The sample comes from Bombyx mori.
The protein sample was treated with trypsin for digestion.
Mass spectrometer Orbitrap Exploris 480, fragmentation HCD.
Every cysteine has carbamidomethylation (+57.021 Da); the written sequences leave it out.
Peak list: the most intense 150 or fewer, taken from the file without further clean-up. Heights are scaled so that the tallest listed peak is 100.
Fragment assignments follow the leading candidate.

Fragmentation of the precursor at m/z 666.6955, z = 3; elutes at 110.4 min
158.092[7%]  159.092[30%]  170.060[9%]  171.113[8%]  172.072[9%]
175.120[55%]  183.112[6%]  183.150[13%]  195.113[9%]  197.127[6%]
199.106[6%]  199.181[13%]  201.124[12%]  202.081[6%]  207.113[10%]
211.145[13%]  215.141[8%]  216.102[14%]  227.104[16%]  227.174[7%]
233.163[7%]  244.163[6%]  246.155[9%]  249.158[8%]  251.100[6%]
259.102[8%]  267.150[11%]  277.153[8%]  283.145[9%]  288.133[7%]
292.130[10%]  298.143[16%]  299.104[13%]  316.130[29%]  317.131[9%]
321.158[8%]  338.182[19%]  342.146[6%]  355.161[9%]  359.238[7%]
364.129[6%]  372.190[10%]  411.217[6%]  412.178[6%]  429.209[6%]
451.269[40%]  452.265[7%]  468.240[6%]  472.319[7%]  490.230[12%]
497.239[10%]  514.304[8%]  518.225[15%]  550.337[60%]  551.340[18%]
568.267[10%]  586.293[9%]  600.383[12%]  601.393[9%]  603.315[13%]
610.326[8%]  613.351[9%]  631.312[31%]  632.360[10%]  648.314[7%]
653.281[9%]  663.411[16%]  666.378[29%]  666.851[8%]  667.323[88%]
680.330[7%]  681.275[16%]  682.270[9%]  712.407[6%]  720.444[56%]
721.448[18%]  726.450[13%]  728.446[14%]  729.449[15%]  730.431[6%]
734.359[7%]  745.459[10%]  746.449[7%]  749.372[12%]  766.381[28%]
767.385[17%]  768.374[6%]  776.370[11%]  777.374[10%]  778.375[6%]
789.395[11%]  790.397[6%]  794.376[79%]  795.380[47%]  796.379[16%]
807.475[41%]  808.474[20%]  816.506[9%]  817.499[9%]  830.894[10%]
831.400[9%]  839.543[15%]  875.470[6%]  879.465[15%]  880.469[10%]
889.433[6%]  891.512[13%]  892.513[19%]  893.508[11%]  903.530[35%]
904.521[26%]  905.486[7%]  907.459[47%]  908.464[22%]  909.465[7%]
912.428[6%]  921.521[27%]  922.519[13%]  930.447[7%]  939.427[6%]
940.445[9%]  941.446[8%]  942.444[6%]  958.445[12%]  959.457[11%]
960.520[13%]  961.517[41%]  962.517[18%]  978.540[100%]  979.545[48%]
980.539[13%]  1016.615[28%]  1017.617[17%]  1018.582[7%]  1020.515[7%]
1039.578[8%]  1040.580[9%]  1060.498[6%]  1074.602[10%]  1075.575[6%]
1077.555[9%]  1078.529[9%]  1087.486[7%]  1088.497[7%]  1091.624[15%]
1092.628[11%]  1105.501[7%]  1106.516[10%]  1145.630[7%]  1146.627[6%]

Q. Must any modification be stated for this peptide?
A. None to report.

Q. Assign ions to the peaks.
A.
* 175.12 = y1
* 338.18 = y2
* 451.27 = y3
* 550.34 = y4
* 720.44 = y6
* 807.48 = y7
* 921.52 = y8
* 978.54 = y9
* 1091.62 = y10
* 211.15 = b2
* 631.31 = b6
* 794.38 = b7
* 907.46 = b8
* 158.09 = y1-NH3
* 321.16 = y2-NH3
* 961.52 = y9-NH3
* 1074.60 = y10-NH3
* 776.37 = b7-H2O
* 183.15 = a2
* 603.32 = a6
* 766.38 = a7
* 879.47 = a8
* 171.11 = IG internal
* 172.07 = GN internal
* 199.11 = PE-CO internal
* 202.08 = NS internal
* 227.10 = PE internal
* 259.10 = GNS internal
* 292.13 = AGY internal
* 298.14 = PEA internal
* 355.16 = PEAG internal
* 372.19 = IGNS internal
* 497.24 = GYYL internal
* 518.23 = PEAGY internal
* 551.34 = y4 isotope
* 721.45 = y6 isotope
* 767.39 = a7 isotope
* 777.37 = b7-H2O isotope
* 778.38 = b7-H2O 2nd isotope
* 795.38 = b7 isotope
* 796.38 = b7 2nd isotope
* 808.47 = y7 isotope
* 880.47 = a8 isotope
* 908.46 = b8 isotope
* 909.47 = b8 2nd isotope
* 922.52 = y8 isotope
* 962.52 = y9-NH3 isotope
* 979.55 = y9 isotope
* 1092.63 = y10 isotope

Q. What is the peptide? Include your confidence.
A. LPEAGYYLIGNSGLVLYR 99%

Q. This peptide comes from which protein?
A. Peptidase M14 domain-containing protein (A0A8R2C9N3), residues 354 to 371 (other genes whose proteins hold it: 1).

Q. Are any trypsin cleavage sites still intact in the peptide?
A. Zero missed sites.

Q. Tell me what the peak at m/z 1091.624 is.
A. For m/z 1091.624, the assignment is y10: the last 10 residues (IGNSGLVLYR), charge 1+.

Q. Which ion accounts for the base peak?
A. m/z 978.540 is identified as y9, representing the last 9 residues (GNSGLVLYR), charge 1+.